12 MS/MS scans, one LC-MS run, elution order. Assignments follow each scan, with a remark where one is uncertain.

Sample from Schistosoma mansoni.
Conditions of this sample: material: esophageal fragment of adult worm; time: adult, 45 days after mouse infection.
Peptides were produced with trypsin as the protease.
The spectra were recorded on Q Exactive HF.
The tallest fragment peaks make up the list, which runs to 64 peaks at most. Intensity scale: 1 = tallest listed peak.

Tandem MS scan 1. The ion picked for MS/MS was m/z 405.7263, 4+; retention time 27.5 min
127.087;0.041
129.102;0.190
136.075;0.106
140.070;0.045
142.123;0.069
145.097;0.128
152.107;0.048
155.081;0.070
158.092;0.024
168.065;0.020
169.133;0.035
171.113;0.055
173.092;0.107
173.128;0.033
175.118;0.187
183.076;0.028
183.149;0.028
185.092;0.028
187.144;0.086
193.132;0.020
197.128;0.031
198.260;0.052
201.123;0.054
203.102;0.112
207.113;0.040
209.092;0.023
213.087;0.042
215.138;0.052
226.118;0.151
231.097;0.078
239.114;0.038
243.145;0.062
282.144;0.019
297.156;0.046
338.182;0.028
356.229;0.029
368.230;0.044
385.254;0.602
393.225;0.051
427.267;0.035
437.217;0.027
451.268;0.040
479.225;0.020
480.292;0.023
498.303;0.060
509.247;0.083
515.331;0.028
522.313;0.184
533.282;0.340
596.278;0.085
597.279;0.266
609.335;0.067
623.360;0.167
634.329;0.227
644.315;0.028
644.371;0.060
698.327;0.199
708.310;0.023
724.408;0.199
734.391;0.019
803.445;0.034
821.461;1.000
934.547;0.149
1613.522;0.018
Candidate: ATEAANKLPTTHPIR
How sure: near certain
Could also be: -
Molecular formula: C70H118N22O22 | Explained intensity: 54% | Source protein: 14-3-3 protein, putative (G4LUI7) | Stretches of unproven order: A1-T2, E3-K7, P13-I14
Peak assignments:
145.097	a2
155.081	b2-H2O
158.092	y1-NH3
173.092	b2
175.118	y1
185.092	internal TT-H2O
193.132	y3²⁺
203.102	internal TT
213.087	internal TE-H2O
231.097	internal TE
239.114	internal TH
243.145	internal NK
356.229	internal NKL
368.230	y3-NH3
385.254	y3
427.267	internal ANKL
437.217	internal PTTH
522.313	y4
623.360	y5
724.408	y6
803.445	y7-H2O
821.461	y7
934.547	y8

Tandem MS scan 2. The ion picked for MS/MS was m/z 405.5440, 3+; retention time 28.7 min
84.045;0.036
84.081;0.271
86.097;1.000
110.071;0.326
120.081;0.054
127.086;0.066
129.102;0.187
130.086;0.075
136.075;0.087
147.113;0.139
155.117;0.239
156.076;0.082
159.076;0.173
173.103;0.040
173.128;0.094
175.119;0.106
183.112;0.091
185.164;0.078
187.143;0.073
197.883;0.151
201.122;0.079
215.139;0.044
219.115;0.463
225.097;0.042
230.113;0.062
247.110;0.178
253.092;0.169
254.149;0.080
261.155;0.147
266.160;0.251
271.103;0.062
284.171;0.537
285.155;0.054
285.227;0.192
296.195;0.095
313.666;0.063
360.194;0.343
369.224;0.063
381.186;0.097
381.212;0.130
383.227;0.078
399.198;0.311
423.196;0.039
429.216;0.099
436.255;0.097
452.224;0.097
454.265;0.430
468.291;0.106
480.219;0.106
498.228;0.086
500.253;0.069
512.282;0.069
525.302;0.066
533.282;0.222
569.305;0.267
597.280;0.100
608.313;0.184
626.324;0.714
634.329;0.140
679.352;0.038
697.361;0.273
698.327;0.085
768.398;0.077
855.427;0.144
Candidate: M[Oxidation]VLSAAGGIDHK
How sure: near certain
Could also be: -
Molecular formula: C51H87N15O17S | Explained intensity: 73% | Source protein: Mitochondrial-processing peptidase subunit beta (A0A3Q0KC72) | Stretches of unproven order: M1-V2
Peak assignments:
84.081	immonium K-NH3
86.097	immonium L/I
110.071	immonium H
129.102	y1-H2O
130.086	y1-NH3
147.113	y1
159.076	internal SA
173.128	internal LS-CO
183.112	b2-CH4SO
201.122	internal LS
219.115	a2
225.097	internal DH-CO
230.113	internal SAA
247.110	b2
253.092	internal DH
266.160	y2-H2O
284.171	y2
285.155	y5²⁺
296.195	b3-CH4SO
313.666	y6²⁺
360.194	b3
381.186	y3-H2O
383.227	b4-CH4SO
399.198	y3
423.196	internal GIDH
429.216	b4-H2O
454.265	b5-CH4SO
500.253	b5-H2O
512.282	y4
525.302	b6-CH4SO
569.305	y5
608.313	y6-H2O
626.324	y6
679.352	y7-H2O
697.361	y7
768.398	y8
855.427	y9

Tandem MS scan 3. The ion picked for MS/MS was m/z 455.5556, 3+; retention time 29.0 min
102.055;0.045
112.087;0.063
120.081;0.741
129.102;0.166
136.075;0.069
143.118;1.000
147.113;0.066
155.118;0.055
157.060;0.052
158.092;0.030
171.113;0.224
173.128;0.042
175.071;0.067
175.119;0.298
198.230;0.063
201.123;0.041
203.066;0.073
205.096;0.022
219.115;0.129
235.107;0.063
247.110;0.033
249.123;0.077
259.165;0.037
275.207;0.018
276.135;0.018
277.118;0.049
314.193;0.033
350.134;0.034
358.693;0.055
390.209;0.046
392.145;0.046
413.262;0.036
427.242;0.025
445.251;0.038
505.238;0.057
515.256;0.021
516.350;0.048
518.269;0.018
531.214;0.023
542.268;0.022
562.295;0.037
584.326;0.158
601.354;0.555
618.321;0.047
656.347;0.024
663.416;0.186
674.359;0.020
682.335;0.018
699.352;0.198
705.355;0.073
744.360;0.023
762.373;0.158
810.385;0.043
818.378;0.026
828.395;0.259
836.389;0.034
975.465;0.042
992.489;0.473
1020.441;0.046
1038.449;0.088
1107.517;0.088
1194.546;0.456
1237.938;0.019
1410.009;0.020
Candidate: AVSDFEDGNVRR
How sure: near certain
Could also be: -
Molecular formula: C56H89N19O21 | Explained intensity: 72% | Stretches of unproven order: A1-V2, F5-E6, G8-R11
Peak assignments:
102.055	immonium E
112.087	immonium R-NH3
120.081	immonium F
143.118	a2
158.092	y1-NH3
171.113	b2
175.071	internal SD-CO
175.119	y1
203.066	internal SD
249.123	internal FE-CO
277.118	internal FE
314.193	y2-NH3
350.134	internal SDF
358.693	y6²⁺
392.145	internal DFE
413.262	y3-NH3
427.242	internal GNVR
584.326	y5-NH3
601.354	y5
699.352	y6-NH3
828.395	y7-NH3
975.465	y8-NH3
992.489	y8
1107.517	y9
1194.546	y10

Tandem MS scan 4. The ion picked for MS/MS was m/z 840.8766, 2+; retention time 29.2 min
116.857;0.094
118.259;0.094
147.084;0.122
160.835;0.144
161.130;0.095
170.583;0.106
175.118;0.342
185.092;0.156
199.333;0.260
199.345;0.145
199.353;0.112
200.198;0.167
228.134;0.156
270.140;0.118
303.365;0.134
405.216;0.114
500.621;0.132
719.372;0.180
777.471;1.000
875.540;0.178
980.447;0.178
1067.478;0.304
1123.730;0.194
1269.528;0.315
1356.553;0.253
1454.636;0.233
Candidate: INPSSDSC[Carbamidomethyl]TTNTIDR
How sure: near certain
Could also be: -
Molecular formula: C65H109N21O29S | Explained intensity: 32% | Source protein: Ge1_WD40 domain-containing protein (A0A3Q0KLN6) | Stretches of unproven order: I1-N2, S5-D6, C8-T9, T10-D14
Peak assignments:
175.118	y1
228.134	b2
719.372	y6
980.447	y8
1067.478	y9
1269.528	y11
1356.553	y12

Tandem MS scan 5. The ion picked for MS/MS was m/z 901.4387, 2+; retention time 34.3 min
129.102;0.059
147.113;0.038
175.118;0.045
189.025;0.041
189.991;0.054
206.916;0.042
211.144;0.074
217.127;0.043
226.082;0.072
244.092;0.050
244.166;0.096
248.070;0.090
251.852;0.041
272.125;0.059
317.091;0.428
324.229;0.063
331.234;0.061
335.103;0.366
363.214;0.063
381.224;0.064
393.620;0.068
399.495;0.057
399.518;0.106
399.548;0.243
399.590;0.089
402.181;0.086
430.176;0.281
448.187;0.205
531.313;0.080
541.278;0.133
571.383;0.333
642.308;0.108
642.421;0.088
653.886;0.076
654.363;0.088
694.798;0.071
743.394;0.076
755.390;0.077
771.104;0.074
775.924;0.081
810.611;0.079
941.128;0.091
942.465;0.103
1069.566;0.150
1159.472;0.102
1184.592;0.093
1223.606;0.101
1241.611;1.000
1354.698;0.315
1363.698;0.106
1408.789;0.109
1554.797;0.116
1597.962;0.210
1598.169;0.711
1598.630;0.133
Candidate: SC[Carbamidomethyl]SLIGDSTTTAQVHPK
How sure: near certain
Could also be: -
Molecular formula: C74H124N22O28S | Explained intensity: 44% | Source protein: Putative fad oxidoreductase (A0A3Q0KKL2) | Stretches of unproven order: S1-C2, S8-V14
Peak assignments:
129.102	y1-H2O
147.113	y1
244.166	y2
248.070	b2
317.091	b3-H2O
335.103	b3
363.214	y3-H2O
381.224	y3
430.176	b4-H2O
448.187	b4
1069.566	y10
1184.592	y11
1223.606	y12-H2O
1241.611	y12
1354.698	y13

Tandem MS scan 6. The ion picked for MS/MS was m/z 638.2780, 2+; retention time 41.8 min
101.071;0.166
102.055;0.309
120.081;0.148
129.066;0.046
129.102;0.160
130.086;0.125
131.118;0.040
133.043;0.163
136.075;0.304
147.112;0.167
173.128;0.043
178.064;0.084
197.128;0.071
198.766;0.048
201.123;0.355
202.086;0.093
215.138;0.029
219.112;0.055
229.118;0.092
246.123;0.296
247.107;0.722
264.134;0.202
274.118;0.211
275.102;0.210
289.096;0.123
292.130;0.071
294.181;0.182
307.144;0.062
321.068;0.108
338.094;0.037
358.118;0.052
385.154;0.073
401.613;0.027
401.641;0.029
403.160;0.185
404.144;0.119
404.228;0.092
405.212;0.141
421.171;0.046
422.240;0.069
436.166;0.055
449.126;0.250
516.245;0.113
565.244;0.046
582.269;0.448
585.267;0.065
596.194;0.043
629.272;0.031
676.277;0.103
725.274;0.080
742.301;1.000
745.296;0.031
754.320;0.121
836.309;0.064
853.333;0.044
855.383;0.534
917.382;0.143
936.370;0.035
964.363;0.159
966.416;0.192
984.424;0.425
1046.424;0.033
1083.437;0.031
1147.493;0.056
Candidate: QYEIC[Carbamidomethyl]C[Carbamidomethyl]QFK
How sure: near certain
Could also be: -
Molecular formula: C55H82N14O17S2 | Explained intensity: 71% | Source protein: Tegument antigen (A12, P14202) | Stretches of unproven order: none
Peak assignments:
101.071	a1
102.055	immonium E
120.081	immonium F
129.102	y1-H2O
130.086	y1-NH3
133.043	immonium C(cam)
136.075	immonium Y
147.112	y1
264.134	a2
274.118	b2-H2O
275.102	b2-NH3
289.096	internal C[Carbamidomethyl]Q
292.130	b2
294.181	y2
321.068	internal C[Carbamidomethyl]C[Carbamidomethyl]
403.160	b3-H2O
404.144	b3-NH3
404.228	y3-H2O
405.212	y3-NH3
421.171	b3
422.240	y3
436.166	internal C[Carbamidomethyl]QF
449.126	internal C[Carbamidomethyl]C[Carbamidomethyl]Q
516.245	b4-H2O
565.244	y4-NH3
582.269	y4
596.194	internal C[Carbamidomethyl]C[Carbamidomethyl]QF
629.272	prec-H2O²⁺
676.277	b5-H2O
725.274	y5-NH3
742.301	y5
836.309	b6-H2O
855.383	y6
964.363	b7-H2O
966.416	y7-H2O
984.424	y7
1147.493	y8

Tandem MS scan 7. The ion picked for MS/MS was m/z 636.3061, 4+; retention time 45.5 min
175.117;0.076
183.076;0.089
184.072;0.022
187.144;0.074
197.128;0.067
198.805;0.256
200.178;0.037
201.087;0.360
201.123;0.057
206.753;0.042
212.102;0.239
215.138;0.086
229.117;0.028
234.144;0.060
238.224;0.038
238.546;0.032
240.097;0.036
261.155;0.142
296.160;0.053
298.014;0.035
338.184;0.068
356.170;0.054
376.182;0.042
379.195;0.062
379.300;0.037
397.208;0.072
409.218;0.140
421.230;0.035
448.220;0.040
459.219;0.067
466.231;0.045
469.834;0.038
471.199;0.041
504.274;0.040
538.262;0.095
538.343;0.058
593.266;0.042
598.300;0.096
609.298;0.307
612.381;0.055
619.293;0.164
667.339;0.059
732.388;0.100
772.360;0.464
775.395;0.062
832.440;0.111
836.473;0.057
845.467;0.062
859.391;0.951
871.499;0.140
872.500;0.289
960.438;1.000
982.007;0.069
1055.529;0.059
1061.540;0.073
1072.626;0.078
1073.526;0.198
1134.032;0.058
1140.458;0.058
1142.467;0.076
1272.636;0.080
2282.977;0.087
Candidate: AFHDLSNNEELPNSELIDKDNK
How sure: very likely
Could also be: -
Molecular formula: C108H168N30O41 | Explained intensity: 11% | Stretches of unproven order: A1-H3, L5-L11, P12-N13, S14-E15, N21-K22
Peak assignments:
261.155	y2
356.170	b3
376.182	y3
471.199	b4
504.274	y4
619.293	y5
732.388	y6
845.467	y7
1061.540	y9
1140.458	b10-NH3
1272.636	y11

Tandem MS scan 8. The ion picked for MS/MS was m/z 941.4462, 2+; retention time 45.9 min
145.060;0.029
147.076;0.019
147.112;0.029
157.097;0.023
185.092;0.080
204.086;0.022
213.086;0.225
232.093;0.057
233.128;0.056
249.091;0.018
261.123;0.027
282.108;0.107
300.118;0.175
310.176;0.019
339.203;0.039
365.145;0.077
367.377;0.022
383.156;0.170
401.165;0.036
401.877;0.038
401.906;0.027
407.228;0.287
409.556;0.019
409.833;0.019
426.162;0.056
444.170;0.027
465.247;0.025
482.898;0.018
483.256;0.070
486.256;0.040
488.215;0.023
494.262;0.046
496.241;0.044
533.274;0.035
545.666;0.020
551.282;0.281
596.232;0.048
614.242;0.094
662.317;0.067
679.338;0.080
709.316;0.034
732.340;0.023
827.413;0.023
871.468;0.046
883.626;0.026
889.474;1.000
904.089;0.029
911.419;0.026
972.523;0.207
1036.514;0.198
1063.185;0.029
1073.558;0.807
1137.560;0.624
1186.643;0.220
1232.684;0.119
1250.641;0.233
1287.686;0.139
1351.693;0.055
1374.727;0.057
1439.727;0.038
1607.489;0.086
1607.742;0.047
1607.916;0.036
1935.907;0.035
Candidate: SGSPDSTITM[Oxidation]PLQGSPYK
How sure: near certain
Could also be: -
Molecular formula: C80H128N20O30S | Explained intensity: 79% | Stretches of unproven order: S1-G2, P4-D5, P11-L12
Peak assignments:
145.060	b2
147.112	y1
157.097	internal SP-CO
185.092	internal SP
213.086	internal PD
232.093	b3
233.128	internal PY-CO
249.091	internal TM[Oxidation]
261.123	internal PY
282.108	internal SPD-H2O
300.118	internal SPD
310.176	y2
339.203	internal PLQ
401.165	internal PDST
407.228	y3
426.162	b5-H2O
444.170	b5
483.256	internal PLQGS
494.262	y4
533.274	y5-H2O
551.282	y5
614.242	b7-H2O
662.317	y6-NH3
679.338	y6
871.468	y8-H2O
889.474	y8
1036.514	y9
1073.558	y10-CH4SO
1137.560	y10
1186.643	y11-CH4SO
1250.641	y11
1287.686	y12-CH4SO
1351.693	y12
1374.727	y13-CH4SO

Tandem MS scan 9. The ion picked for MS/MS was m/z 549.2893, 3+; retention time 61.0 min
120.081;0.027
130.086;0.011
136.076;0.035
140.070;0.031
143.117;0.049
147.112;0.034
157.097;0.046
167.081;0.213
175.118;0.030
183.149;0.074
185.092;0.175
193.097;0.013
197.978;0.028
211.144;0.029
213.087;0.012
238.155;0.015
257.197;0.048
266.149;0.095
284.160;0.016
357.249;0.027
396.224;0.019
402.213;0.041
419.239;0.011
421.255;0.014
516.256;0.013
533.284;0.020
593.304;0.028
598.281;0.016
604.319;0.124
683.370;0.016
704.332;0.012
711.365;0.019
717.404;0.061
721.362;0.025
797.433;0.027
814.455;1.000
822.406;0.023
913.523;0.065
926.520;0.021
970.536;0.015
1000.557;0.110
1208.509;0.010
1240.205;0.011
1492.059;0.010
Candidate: IPQGSDLLTQGDVFR
How sure: very likely
Could also be: -
Molecular formula: C72H116N20O24 | Explained intensity: 12% | Source protein: Glycogen [starch] synthase (A0A3Q0KCW2) | Stretches of unproven order: I1-P2, Q3-G4, S5-D6, G11-D12, V13-F14
Peak assignments:
120.081	immonium F
175.118	y1
183.149	a2
211.144	b2
396.224	b4
421.255	y3
593.304	y5
598.281	b6
683.370	a7
704.332	y6-NH3
711.365	b7
721.362	y6
822.406	y7

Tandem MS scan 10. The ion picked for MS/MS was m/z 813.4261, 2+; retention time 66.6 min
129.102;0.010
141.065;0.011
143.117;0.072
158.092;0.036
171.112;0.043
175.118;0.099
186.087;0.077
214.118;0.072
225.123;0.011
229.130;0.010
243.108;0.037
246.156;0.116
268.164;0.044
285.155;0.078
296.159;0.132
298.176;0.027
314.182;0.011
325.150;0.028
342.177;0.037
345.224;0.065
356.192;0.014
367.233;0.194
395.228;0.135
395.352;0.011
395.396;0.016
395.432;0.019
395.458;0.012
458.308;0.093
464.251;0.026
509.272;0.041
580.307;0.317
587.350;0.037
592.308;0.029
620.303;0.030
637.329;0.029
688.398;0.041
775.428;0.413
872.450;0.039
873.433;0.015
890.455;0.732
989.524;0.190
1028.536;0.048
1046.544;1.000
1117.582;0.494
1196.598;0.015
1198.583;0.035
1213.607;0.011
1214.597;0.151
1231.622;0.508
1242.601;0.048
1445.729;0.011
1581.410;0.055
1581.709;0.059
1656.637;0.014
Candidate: [Gln->pyro-Glu]-QLAVNAGVDSTELVAR
How sure: near certain
Could also be: -
Molecular formula: C69H116N20O25 | Explained intensity: 93% | Stretches of unproven order: Q1-L2
Peak assignments:
143.117	internal AV-CO
158.092	y1-NH3
171.112	internal AV
175.118	y1
186.087	internal NA
214.118	internal VN
225.123	b2
229.130	y2-NH3
243.108	internal NAG
246.156	y2
268.164	a3
285.155	internal AVN
296.159	b3
342.177	internal VNAG
345.224	y3
356.192	internal AVNA
367.233	a4
395.228	b4
458.308	y4
509.272	b5
580.307	b6
587.350	y5
620.303	b7-NH3
637.329	b7
688.398	y6
775.428	y7
872.450	y8-H2O
873.433	y8-NH3
890.455	y8
989.524	y9
1028.536	y10-H2O
1046.544	y10
1117.582	y11
1213.607	y12-H2O
1214.597	y12-NH3
1231.622	y12

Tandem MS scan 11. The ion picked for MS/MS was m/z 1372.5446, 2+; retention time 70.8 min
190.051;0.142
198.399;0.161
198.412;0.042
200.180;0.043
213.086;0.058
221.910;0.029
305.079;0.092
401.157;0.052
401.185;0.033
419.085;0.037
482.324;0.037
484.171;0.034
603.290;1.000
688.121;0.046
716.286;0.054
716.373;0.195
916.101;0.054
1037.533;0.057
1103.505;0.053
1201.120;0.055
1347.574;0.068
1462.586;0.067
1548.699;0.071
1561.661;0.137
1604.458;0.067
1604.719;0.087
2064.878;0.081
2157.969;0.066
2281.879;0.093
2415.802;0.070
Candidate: [Acetyl]-M[Oxidation]DYPDPDAGYVDEDEEEIPMAER
How sure: very likely
Could also be: -
Molecular formula: C115H166N26O48S2 | Explained intensity: 61% | Stretches of unproven order: Y3-D5, P6-Y10, E13-D14, P19-R23
Peak assignments:
190.051	b1
213.086	internal PD
305.079	b2
603.290	y5
716.373	y6
1103.505	y9
1347.574	y11
1462.586	y12
1561.661	y13
2064.878	y18

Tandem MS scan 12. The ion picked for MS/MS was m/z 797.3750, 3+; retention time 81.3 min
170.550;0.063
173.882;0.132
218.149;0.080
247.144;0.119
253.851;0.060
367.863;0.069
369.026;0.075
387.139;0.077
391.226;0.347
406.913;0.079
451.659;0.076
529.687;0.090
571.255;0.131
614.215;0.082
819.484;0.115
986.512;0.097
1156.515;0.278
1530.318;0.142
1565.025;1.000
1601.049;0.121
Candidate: VFLSNTNDMLVDDGDFFEIAK
How sure: toss-up
Could also be: -
Peak assignments:
218.149	y2
247.144	b2
1156.515	y10